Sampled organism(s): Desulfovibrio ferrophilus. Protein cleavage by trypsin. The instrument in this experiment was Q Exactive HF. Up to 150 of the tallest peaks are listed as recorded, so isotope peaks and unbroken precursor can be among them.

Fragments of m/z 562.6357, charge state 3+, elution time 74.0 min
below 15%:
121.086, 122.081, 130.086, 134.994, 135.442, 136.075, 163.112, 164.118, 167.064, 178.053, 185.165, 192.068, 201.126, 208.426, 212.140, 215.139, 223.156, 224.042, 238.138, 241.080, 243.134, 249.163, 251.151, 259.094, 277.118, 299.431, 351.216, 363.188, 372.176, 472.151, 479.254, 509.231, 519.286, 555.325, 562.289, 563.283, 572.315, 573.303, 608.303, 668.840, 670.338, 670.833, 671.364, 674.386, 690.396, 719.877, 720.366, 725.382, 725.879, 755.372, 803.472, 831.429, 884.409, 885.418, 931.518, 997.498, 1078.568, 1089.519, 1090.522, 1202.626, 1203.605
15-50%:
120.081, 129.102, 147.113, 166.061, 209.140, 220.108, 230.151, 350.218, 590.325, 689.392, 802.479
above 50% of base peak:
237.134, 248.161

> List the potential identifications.
VHIEEFELVARDTK
Posterior probability: 99%

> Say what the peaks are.
120.081 immonium F, 121.086 immonium F M+1, 129.102 y1-H2O, 130.086 y1-NH3, 147.113 y1, 209.140 a2, 215.139 int. IE-CO, 223.156 int. HI-CO, 230.151 y2-H2O, 237.134 b2, 238.138 b2 M+1, 241.080 int. EE-H2O, 243.134 int. IE, 248.161 y2, 249.163 y2 M+1, 251.151 int. HI, 259.094 int. EE, 277.118 int. EF, 350.218 b3, 363.188 y3, 372.176 int. IEE, 509.231 int. HIEE, 519.286 y4, 572.315 y5-H2O, 573.303 y5-NH3, 590.325 y5, 608.303 b5, 668.840 y11++, 689.392 y6, 690.396 y6 M+1, 725.382 y12++, 725.879 y12++ M+1, 755.372 b6, 802.479 y7, 884.409 b7, 885.418 b7 M+1, 931.518 y8, 997.498 b8

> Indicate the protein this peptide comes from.
DNA-directed RNA polymerase subunit beta (rpoB, A0A2Z6AV46), residues 830 to 843.

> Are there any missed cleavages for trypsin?
The peptide has 1, after R11.